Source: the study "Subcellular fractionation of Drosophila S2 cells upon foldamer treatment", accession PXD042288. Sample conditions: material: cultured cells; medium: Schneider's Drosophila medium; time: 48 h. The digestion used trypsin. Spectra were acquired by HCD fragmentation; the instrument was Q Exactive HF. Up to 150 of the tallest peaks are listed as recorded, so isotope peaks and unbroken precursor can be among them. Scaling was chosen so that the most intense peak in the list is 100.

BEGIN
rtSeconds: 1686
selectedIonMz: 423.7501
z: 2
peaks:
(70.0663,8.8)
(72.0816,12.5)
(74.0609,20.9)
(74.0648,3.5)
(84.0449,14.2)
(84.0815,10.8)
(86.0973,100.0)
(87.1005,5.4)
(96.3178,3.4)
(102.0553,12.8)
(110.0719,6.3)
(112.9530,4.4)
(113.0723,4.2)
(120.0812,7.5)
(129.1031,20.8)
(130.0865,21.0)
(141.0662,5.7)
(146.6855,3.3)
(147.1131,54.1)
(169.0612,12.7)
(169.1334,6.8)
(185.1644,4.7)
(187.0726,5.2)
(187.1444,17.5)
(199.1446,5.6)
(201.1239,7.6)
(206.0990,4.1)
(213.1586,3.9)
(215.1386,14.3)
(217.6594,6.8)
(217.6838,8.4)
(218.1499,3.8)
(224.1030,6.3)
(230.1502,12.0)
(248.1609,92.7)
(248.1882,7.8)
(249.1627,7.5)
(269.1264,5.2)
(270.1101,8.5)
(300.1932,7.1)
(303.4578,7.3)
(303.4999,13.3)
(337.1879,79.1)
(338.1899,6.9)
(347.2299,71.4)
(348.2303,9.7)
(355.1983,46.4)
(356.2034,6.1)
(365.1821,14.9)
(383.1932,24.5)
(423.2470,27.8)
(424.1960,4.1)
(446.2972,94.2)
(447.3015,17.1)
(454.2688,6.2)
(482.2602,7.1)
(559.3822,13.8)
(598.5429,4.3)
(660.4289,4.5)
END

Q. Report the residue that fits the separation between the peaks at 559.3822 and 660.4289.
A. Observed 101.0467, residue mass 101.0477, matched to threonine (T).

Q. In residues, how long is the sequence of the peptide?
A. Number of residues: 8.

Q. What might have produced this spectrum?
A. EGTIVVTK, near certain

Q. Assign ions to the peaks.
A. imm V (72.0816); imm T (74.0609); imm E-H2O (84.0449); imm K-NH3 (84.0815); imm L/I (86.0973); imm L/I iso1 (87.1005); a1 (102.0553); y1-H2O (129.1031); y1-NH3 (130.0865); y1 (147.1131); b2-H2O (169.0612); IV-CO internal (185.1644); b2 (187.0726); VV internal (199.1446); VT internal (201.1239); IV internal (213.1586); y4-NH3^2 (215.1386); y2-H2O (230.1502); y2 (248.1609); y2 iso1 (249.1627); b3-H2O (270.1101); VVT internal (300.1932); y3 (347.2299); y3 iso1 (348.2303); b4-H2O (383.1932); y4 (446.2972); y4 iso1 (447.3015); b5-H2O (482.2602); y5 (559.3822); y6 (660.4289)